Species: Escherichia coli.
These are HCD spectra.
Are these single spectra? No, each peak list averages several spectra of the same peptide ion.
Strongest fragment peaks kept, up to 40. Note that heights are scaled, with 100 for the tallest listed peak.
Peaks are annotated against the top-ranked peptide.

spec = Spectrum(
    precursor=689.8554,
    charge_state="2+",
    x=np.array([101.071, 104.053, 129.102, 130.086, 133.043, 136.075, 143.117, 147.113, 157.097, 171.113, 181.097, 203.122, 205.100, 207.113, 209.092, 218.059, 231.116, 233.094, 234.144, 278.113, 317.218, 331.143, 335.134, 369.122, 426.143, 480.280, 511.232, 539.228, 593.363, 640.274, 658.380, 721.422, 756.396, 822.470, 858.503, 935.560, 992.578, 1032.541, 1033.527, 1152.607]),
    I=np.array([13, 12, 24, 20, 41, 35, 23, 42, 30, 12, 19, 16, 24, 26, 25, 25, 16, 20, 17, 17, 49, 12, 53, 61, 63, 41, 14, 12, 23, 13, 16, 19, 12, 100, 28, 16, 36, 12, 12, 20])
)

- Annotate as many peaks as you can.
  147.113 y1 +K
317.218 y3 +GL
480.280 y4 +Y
593.363 y5 +L
721.422 y6 +Q
822.470 y7 +T
935.560 y8 +L
992.578 y9 +G
1152.607 y10 +C[Carbamidomethyl]
129.102 y1-H2O
130.086 y1-NH3
209.092 b2-H2O
369.122 b3-H2O
426.143 b4-H2O
539.228 b5-H2O
640.274 b6-H2O
143.117 internal-GL-CO
171.113 internal-GL
218.059 internal-C[Carbamidomethyl]G
331.143 internal-C[Carbamidomethyl]GL
101.071 Q immonium
133.043 C(cam) immonium
136.075 Y immonium

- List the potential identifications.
  EPC[Carbamidomethyl]GLTQLYGLK (confidence 0.99)

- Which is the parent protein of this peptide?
  Glycogen synthase (glgA, P0A6U8), residues 377 to 388.

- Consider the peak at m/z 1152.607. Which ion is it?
  Ion y10 is the peak at m/z 1152.607: the last 10 residues (CGLTQLYGLK), charge 1+.